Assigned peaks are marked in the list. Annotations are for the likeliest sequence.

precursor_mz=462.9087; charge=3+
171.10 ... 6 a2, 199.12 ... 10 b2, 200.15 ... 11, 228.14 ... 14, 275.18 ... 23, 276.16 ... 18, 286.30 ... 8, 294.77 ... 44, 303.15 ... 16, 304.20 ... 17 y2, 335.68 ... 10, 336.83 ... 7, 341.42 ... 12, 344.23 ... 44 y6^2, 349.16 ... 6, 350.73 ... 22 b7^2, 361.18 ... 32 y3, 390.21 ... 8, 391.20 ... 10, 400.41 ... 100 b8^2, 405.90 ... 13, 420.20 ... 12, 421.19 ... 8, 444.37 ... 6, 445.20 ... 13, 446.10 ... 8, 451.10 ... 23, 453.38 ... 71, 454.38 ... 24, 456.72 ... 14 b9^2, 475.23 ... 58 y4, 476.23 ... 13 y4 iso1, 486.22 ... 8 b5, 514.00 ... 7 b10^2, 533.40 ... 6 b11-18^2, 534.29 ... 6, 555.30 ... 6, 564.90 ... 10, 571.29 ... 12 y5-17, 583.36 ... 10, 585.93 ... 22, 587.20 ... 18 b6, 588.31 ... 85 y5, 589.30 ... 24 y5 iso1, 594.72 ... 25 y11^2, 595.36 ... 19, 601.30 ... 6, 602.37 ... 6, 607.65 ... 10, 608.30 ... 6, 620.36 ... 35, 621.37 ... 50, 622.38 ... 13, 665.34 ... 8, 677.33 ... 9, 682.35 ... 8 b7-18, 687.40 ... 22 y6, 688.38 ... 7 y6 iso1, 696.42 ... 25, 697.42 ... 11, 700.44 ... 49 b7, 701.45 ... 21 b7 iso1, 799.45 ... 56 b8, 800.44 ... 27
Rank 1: VVDGDTLVINGER - 0.99
Molecular formula: C58H99N17O22; Monoisotopic mass: 1385.7151 Da; Precursor error: -7.8 ppm; Intensity explained: 51%; Bonds covered: 8 of 12; Protein: TNase-like domain-containing protein (CHLRE_01g048150v5, A0A2K3E7W0); Position in protein: 75-87; Organism: Chlamydomonas reinhardtii; Order not fixed by the main ion series: D3-D5, E12-R13

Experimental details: The sample was taken from Chlamydomonas reinhardtii. Recorded for this sample: run type: fraction series; strain: UTEX 2337 (cell wall-less); material: whole cells; extract: nuclear extract (CelLytic PN kit); method: size exclusion fractionation (BioSep-SEC-s4000), Orbitrap Fusion; fraction: 34. Enzyme used for proteolysis: trypsin. The fragment scans are low resolution (about ±0.5 m/z).